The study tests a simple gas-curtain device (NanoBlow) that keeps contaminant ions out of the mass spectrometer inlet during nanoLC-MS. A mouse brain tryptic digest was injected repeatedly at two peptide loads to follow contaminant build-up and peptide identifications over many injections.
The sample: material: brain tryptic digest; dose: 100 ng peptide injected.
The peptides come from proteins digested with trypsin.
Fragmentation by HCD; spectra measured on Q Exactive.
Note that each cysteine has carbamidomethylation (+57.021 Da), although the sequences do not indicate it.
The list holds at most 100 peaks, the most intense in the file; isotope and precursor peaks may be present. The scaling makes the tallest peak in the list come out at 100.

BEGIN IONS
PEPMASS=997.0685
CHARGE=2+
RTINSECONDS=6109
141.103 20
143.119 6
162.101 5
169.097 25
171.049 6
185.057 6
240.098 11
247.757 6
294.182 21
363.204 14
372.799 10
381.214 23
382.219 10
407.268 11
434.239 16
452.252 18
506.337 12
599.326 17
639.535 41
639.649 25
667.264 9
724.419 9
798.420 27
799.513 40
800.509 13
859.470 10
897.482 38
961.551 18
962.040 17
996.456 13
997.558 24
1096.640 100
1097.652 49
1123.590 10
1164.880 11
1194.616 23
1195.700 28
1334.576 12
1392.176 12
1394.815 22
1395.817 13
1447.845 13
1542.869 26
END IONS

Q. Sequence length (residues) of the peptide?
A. Peptide length = 19 residues.

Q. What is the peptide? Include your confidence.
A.
* APPSVFAQVPQ[+0.9840]APPVLVFK: 95%

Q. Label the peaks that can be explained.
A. 294.182 y(2) | 506.337 y(4) | 799.513 y(7) | 1096.640 y(10) | 1195.700 y(11) | 1394.815 y(13) | 961.551 y(18)^2 | 169.097 b(2) | 452.252 b(5) | 599.326 b(6) | 798.420 b(8) | 897.482 b(9) | 1123.590 b(11) | 1194.616 b(12) | 434.239 b(5)-18 | 141.103 a(2) | 381.214 int PPSV | 407.268 int PPVL | 382.219 int PPSV+i | 800.509 y(7)+i | 1097.652 y(10)+i | 1395.817 y(13)+i

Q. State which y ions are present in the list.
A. y2, y4, y7, y10, y11, y13 and y18.